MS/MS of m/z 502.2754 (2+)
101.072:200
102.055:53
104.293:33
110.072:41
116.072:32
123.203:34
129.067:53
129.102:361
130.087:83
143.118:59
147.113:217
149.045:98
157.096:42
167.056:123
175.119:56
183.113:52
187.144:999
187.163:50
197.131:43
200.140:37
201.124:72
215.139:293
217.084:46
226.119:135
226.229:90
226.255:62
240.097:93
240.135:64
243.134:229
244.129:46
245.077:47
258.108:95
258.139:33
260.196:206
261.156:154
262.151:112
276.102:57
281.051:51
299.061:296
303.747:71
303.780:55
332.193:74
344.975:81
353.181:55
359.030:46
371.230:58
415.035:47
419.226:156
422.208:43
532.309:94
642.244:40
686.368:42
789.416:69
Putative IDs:
* TLEQLSANK (almost certain, 99%)
Mods: none
Monoisotopic mass: 1002.5346 Da
Explained intensity: 49%
Ion assignments:
147.113 y1
261.156 y2
332.193 y3
419.226 y4
532.309 y5
789.416 y7
215.139 b2
129.102 y1-H2O
130.087 y1-NH3
244.129 y2-NH3
197.131 b2-H2O
187.144 a2
101.072 imm(Q)
102.055 imm(E)

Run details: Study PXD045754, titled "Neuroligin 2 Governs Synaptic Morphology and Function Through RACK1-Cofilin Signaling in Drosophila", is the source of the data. Taxon: Drosophila melanogaster. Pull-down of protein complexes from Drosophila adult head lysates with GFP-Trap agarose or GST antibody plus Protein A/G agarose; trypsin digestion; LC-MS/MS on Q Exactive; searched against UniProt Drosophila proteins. Recorded for this sample: extract: affinity pull-down. Protease for the digest: trypsin. Peptides were fragmented with HCD and the spectra were recorded on Q Exactive.